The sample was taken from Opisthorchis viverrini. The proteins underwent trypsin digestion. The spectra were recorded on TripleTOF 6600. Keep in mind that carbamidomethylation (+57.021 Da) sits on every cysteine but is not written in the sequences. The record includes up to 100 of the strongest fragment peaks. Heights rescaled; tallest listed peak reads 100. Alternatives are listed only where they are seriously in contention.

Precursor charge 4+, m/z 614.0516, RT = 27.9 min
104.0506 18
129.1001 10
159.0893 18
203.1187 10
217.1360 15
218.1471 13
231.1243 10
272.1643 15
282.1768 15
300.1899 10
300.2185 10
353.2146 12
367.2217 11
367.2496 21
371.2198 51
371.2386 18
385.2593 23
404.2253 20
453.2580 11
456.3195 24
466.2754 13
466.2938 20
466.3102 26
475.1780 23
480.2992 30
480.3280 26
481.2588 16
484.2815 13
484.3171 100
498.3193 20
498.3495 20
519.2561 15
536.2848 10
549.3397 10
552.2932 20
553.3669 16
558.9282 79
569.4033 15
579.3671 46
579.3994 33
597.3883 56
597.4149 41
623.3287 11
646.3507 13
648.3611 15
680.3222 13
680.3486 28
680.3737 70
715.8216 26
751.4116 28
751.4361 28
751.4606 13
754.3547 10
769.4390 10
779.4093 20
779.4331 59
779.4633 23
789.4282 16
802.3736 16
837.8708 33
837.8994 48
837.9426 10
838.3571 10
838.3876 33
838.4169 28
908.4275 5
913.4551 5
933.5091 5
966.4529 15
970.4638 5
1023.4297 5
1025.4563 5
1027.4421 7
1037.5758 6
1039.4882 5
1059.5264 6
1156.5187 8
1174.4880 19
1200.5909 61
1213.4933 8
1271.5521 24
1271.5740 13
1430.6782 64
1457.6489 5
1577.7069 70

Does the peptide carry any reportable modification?
No reportable modification.

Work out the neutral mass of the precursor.
Using (m/z − 1.00728) × 4, the mass is 2452.177 Da.

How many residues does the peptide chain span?
The peptide has 22 residues.

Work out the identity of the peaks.
m/z 558.9282: y(14)^3
m/z 1577.7069: y(13)
m/z 1430.6782: y(12)
m/z 1200.5909: y(10)
m/z 779.4331: b(8)
m/z 837.8994: y(14)^2
m/z 838.3876: y(14)^2 13C
m/z 680.3486: b(7)
m/z 715.8216: y(12)^2
m/z 475.1780: PFDD internal
m/z 367.2496: RIP internal
m/z 552.2932: b(5)
m/z 404.2253: y(3)
m/z 159.0893: W immonium
m/z 104.0506: M immonium
m/z 481.2588: b(4)
m/z 802.3736: y(7)
m/z 282.1768: IPA internal
m/z 519.2561: y(4)
m/z 218.1471: y(2)
m/z 453.2580: a(4)
m/z 623.3287: b(6)
m/z 203.1187: a(2)
m/z 536.2848: y(9)^2
m/z 129.1001: y(1)-H2O
m/z 1025.4563: b(19)^2

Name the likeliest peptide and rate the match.
  MVLHAAGVPFDDERIPADDWAK	confident, 99%

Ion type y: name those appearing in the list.
y2, y3, y4, y7, y9, y10, y12, y13 and y14.